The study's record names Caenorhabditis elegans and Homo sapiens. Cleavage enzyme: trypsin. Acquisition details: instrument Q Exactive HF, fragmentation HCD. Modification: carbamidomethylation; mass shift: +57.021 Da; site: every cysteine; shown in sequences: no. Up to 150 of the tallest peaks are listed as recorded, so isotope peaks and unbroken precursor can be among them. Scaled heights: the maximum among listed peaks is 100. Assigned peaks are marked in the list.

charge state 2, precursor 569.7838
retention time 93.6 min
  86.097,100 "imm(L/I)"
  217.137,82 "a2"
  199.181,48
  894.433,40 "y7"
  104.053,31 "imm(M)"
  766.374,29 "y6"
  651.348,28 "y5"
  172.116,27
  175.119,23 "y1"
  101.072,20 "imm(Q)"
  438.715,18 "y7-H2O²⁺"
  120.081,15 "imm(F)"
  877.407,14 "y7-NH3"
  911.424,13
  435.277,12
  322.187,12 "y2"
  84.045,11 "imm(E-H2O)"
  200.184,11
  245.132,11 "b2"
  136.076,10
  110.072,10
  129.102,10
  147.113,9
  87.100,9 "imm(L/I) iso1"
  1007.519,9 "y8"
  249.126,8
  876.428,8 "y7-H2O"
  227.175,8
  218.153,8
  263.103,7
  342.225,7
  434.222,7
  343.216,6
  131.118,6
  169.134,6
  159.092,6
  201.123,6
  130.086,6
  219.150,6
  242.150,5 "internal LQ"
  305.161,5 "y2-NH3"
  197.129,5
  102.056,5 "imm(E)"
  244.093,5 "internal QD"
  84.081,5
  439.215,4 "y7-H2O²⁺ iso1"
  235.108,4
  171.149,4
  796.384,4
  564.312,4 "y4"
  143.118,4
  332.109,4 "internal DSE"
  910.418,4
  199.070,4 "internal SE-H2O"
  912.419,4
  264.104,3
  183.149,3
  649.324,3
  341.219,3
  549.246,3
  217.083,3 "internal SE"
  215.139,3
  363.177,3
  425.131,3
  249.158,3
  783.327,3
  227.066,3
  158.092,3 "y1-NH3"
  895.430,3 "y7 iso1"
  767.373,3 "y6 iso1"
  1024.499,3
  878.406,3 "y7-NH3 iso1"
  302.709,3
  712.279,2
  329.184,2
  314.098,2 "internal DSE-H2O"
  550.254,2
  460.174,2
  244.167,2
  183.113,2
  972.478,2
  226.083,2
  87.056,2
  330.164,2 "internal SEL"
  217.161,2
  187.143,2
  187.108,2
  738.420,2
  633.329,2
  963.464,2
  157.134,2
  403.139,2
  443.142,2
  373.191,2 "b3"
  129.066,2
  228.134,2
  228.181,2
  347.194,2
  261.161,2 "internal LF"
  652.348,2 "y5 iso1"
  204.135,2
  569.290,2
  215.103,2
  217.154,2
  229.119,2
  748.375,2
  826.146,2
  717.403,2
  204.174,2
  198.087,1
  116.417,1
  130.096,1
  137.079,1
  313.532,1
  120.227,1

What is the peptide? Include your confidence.
MLQDSELFR 0.99

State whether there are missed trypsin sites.
No missed cleavages.

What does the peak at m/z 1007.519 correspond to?
It is y8 at m/z 1007.519: the last 8 residues (LQDSELFR), charge 1+.